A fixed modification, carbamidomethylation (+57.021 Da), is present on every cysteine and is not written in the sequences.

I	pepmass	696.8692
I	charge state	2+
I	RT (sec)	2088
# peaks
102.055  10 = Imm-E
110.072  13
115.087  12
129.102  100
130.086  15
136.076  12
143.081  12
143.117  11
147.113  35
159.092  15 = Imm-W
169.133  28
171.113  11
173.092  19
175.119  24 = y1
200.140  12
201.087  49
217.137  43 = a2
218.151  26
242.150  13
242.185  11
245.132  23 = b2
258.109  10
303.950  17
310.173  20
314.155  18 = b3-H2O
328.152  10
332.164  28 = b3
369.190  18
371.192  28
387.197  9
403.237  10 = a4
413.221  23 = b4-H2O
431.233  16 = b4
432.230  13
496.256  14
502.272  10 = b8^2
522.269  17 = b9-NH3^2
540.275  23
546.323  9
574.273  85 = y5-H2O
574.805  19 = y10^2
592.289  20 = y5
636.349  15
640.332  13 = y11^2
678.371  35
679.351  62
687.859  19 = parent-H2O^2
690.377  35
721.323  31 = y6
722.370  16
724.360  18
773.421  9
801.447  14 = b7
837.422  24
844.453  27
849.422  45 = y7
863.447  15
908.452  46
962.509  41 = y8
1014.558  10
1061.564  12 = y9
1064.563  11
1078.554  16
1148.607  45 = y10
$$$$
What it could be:
- IMSVIKEW(ox)GTGR	fairly high, 85%
- something else	very low, 15%
Chemical formula: C61H101N17O18S | Calculated mass: 1391.7231 Da | Error: +0.5 ppm | Source protein: Sarcoplasmic/endoplasmic reticulum calcium ATPase 1 (Atp2a1, Q8R429) | Position in protein: 545-556 | Precursor neutral mass: 1391.724 Da

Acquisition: Sample origin: Mus musculus. Protease used: trypsin. How were the spectra acquired? On Q Exactive HF, using HCD.